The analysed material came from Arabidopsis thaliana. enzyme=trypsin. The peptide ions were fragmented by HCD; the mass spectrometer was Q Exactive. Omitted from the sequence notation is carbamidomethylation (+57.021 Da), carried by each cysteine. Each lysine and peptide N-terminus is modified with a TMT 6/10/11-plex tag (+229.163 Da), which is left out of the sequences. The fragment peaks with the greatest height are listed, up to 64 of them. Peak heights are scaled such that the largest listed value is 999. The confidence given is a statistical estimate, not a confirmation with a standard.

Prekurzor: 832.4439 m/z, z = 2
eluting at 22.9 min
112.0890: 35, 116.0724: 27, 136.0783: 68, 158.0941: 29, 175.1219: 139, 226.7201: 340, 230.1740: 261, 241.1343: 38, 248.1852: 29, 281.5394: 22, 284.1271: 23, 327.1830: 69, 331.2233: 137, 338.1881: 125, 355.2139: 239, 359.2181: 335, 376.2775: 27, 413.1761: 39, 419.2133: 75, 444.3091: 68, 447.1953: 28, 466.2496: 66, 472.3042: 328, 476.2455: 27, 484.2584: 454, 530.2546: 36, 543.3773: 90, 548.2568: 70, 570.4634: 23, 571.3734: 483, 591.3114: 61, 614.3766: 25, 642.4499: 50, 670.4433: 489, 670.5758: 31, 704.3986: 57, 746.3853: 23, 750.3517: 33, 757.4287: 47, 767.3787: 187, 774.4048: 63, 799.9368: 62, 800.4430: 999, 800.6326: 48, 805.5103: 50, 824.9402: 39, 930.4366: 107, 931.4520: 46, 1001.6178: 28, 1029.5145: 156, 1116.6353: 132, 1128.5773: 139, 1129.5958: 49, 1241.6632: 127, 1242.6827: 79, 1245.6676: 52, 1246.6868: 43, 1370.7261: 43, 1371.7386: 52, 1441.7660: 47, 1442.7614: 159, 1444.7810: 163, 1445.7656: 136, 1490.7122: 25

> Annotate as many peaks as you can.
R-NH3 immonium 112.0890, Y immonium 136.0783, y1-NH3+ 158.0941, y1+ 175.1219, tag ion 230.1740, internal PAD 284.1271, a1+ 331.2233, y3-CH4SO+ 355.2139, b1+ 359.2181, internal PADE 413.1761, y3+ 419.2133, a2+ 444.3091, internal YPAD 447.1953, b2+ 472.3042, y4-CH4SO+ 484.2584, y4-H2O+ 530.2546, a3+ 543.3773, y4+ 548.2568, b3+ 571.3734, a4+ 642.4499, b4+ 670.4433, y7-CH4SO+ 767.3787, prec-CH4SO++ 800.4430, y8-CH4SO+ 930.4366, y8-CH4SO+ M+1 931.4520, y9-CH4SO+ 1029.5145, b8+ 1116.6353, y10-CH4SO+ 1128.5773, y10-CH4SO+ M+1 1129.5958, y11-CH4SO+ 1241.6632, y11-CH4SO+ M+1 1242.6827, b9+ 1245.6676, b9+ M+1 1246.6868

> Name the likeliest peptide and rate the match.
ELVVYPADEPM(ox)R
Estimated confidence: confident, 99%

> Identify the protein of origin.
Inactive GDSL esterase/lipase-like protein 23 (GLL23, Q8W4H8), residues 353 to 364 (shared; other genes: 2).

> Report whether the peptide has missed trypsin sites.
Zero missed sites.

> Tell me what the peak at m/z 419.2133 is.
Assignment for m/z 419.2133: y3+, i.e. the last 3 residues (PMR), charge 1+.